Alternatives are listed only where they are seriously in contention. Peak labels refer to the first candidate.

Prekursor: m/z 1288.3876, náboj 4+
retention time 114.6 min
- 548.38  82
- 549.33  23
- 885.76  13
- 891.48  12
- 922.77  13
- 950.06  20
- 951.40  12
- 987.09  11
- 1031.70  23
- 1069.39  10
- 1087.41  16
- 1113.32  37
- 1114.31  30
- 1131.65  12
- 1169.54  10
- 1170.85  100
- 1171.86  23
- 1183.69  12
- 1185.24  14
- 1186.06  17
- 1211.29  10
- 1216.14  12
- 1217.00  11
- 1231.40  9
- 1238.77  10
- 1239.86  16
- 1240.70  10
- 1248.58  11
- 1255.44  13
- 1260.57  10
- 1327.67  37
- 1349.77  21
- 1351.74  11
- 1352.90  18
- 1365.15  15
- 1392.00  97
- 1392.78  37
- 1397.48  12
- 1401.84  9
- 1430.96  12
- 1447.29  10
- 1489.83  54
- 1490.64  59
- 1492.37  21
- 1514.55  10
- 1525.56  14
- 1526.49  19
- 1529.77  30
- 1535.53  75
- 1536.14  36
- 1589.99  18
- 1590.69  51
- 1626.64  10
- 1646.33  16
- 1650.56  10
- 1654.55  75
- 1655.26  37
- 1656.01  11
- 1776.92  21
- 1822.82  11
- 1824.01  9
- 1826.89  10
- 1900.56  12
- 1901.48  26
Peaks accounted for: 548.38 (y(2) +PK(+304.21)), 891.48 (y(5) +DDL), 1351.74 (y(9)), 922.77 (y(13)^2), 987.09 (y(14)^2 +E), 1185.24 (y(18)^2), 1626.64 (y(25)^2), 1131.65 (b(8)), 950.06 (b(14)^2), 1031.70 (b(15)^2 +Y), 1113.32 (b(16)^2 +Y), 1170.85 (b(17)^2 +D), 1392.00 (b(21)^2), 1489.83 (b(23)^2 +PV), 1525.56 (b(24)^2 +A), 1589.99 (b(25)^2 +E), 1654.55 (b(26)^2 +E), 1900.56 (b(30)^2), 1826.89 (b(29)^2 or y(13)-NH3), 549.33 (y(2) M+1)
Candidate: (+304.21)-ITVEEALAHPYLEQYYDPTDEPVAEEPFTFAM(+15.99)ELDDLPK(+304.21)
P(correct): 90%
Backbone bonds with an ion: 13 of 38 | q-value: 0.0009 | From protein: Mitogen-activated protein kinase 3 (MAPK3, P27361)

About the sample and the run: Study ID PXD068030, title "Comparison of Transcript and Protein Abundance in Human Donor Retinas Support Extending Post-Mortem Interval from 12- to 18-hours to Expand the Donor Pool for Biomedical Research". The sample was taken from Homo sapiens. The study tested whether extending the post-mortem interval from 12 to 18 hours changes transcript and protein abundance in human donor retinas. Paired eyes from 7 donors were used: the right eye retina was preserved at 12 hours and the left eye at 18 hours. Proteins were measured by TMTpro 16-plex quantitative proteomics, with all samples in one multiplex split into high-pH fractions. The sample: material: retina (macular punch inferior to fovea); mixed in multiplex: post-mortem interval 12 h and 18 h, 7 donors; fraction: high pH fraction 26% acetonitrile. Protease used: trypsin. The peptide ions were fragmented by CID; the mass spectrometer was Orbitrap Eclipse. Low-resolution MS/MS; allow 0.5 m/z on fragment masses.